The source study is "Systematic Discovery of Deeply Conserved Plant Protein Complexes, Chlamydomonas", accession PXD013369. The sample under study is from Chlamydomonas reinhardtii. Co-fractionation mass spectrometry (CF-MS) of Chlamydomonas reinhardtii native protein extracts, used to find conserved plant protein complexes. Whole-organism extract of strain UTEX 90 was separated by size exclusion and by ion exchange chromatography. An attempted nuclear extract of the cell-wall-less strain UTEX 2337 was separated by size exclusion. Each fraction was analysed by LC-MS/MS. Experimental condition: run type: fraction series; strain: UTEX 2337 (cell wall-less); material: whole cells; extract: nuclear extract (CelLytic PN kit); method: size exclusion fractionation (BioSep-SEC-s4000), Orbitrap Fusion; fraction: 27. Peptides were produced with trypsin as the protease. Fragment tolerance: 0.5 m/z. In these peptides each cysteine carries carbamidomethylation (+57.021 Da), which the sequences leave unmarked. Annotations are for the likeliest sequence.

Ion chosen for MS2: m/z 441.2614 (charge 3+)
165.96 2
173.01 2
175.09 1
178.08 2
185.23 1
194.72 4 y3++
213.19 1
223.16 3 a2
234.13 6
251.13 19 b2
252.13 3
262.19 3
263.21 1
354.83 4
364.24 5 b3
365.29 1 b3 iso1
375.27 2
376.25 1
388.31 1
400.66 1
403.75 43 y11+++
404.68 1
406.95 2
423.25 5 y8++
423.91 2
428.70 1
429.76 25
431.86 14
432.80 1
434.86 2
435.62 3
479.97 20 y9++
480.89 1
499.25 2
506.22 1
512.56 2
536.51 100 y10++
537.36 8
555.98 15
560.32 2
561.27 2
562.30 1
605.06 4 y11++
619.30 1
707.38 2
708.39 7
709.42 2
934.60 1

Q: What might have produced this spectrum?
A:
  LHLLAVTADGRR	99%

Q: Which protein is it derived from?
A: Uncharacterized protein (CHLRE_09g394350v5, A0A2K3DDA3), residues 372 to 383.

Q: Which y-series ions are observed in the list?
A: y3, y8, y9, y10 and y11.

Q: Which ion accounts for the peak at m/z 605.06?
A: The ion y11++ gives the peak at m/z 605.06; it corresponds to the last 11 residues (HLLAVTADGRR), charge 2+.

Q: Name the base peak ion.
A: The peak at m/z 536.51 is assigned to y10++, which represents the last 10 residues (LLAVTADGRR), charge 2+.